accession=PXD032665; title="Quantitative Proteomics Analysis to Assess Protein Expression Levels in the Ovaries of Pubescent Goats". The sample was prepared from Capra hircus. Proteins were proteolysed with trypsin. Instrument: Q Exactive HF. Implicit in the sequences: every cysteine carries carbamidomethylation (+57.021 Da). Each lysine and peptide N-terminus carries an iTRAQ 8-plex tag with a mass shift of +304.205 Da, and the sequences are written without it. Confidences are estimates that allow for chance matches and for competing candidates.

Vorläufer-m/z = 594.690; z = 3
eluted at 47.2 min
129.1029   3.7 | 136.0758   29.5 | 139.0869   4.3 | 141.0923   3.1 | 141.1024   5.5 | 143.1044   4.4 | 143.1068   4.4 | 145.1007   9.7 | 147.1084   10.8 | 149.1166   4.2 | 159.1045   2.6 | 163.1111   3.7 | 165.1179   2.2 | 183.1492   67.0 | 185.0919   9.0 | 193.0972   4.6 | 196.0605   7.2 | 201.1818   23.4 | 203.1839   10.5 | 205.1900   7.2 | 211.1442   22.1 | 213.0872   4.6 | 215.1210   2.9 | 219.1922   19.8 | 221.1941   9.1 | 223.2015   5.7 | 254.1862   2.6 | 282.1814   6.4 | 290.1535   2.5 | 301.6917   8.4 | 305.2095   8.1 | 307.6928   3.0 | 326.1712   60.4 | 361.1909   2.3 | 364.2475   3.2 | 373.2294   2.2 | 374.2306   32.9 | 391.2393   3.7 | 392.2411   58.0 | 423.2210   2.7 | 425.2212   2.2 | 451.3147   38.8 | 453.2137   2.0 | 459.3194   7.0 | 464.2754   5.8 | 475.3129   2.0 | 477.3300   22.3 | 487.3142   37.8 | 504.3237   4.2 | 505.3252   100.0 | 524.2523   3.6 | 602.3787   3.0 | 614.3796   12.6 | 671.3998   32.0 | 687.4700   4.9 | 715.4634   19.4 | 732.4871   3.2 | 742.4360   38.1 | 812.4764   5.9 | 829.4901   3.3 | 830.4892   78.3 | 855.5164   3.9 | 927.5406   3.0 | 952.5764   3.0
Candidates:
1) SIPLDPIAGYK, very high
Modified residues: only the fixed ones
Calculated monoisotopic mass: 1781.0548 Da
Explained intensity: 75%
Bond coverage: 10 of 10
Measured neutral mass: 1781.048 Da
Residues the ladder does not order: none
What each peak is: 136.0758 [immonium Y], 183.1492 [internal IP-28], 185.0919 [internal DP-28], 211.1442 [internal IP], 213.0872 [internal DP], 282.1814 [internal PIA], 305.2095 [intact tag], 307.6928 [y2^2+], 326.1712 [internal PLD], 364.2475 [a1], 392.2411 [b1], 423.2210 [internal PLDP], 451.3147 [y1], 464.2754 [y10^3+], 477.3300 [a2], 487.3142 [b2-18], 505.3252 [b2], 602.3787 [b3], 614.3796 [y2], 671.3998 [y3], 687.4700 [a4], 715.4634 [b4], 742.4360 [y4], 812.4764 [b5-18], 830.4892 [b5], 855.5164 [y5], 927.5406 [b6], 952.5764 [y6]